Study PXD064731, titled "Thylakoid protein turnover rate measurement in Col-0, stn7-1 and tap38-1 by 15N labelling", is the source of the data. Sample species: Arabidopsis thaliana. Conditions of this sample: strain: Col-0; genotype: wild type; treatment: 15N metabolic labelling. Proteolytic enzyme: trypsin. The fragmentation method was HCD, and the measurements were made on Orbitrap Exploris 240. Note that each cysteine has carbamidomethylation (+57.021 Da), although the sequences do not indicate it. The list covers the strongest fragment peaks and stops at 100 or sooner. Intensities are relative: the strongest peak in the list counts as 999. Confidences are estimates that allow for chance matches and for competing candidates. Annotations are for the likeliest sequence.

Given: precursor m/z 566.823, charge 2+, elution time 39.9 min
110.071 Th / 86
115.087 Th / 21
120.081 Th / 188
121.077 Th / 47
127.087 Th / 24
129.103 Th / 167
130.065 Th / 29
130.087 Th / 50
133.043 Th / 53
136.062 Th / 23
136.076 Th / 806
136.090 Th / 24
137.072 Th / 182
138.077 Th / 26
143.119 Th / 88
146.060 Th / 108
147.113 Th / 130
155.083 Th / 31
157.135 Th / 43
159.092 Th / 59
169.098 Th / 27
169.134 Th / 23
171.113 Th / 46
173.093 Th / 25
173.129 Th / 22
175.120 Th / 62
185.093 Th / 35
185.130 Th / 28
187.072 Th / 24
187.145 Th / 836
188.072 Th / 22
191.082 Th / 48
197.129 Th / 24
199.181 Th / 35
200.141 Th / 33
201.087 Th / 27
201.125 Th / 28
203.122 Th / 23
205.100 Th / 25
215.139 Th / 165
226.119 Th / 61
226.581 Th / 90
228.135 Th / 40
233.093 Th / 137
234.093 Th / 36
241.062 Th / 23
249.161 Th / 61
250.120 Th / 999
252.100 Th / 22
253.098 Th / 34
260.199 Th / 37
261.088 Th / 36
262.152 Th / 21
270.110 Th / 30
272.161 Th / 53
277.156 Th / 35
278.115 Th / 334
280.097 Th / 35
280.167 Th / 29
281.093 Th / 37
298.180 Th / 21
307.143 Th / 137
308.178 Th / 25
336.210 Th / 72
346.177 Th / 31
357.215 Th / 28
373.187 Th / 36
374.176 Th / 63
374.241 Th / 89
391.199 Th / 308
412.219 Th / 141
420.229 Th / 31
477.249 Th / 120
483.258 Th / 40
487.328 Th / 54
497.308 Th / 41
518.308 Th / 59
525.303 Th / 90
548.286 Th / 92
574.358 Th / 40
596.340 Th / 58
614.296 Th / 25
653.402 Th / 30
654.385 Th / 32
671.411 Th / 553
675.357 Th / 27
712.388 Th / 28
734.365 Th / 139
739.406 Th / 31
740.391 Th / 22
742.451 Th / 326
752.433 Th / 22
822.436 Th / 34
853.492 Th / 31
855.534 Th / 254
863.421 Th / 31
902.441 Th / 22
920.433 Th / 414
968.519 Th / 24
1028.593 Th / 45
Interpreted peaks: 250.120 a2+; 136.076 imm Y; 671.411 y6+; 278.115 b2+; 742.451 y7+; 391.199 b3+; 855.534 y8+; 129.103 y1-H2O+; 412.219 PSLN internal; 147.113 y1+; 525.303 PSLNI internal; 374.241 y3+; 336.210 y6++; 374.176 b3-NH3+; 249.161 YL-CO internal; 487.328 y4+; 130.087 y1-NH3+; 157.135 LA-CO internal; 574.358 y5+; 228.135 LN internal; 260.199 y2+; 261.088 b2-NH3+; 373.187 b3-H2O+; 185.093 PS internal; 277.156 YL internal; 200.141 LN-CO internal; 654.385 y6-NH3+; 653.402 y6-H2O+; 280.167 PSL-H2O internal; 201.125 SL internal; 357.215 y3-NH3+; 185.130 LA internal; 169.098 AP internal; 968.519 b9-H2O+; 173.129 SL-CO internal; 298.180 PSL internal
Best hit: NYLAPSLNIK
Assignment confidence: 99%
Modifications: none; Molecular formula: C52H85N13O15; Monoisotopic mass: 1131.6288 Da; Bond coverage: 8 of 9; Observed mass: 1131.631 Da; Stretches of unproven order: N1-Y2
Likely interfering peptide: TLGEWAGLCK (2+, m/z 567.78): 215.139 b2+; 272.161 b3+; 307.143 y2+; 420.229 y3+; 477.249 y4+; 548.286 y5+; 734.365 y6+; 920.433 y8+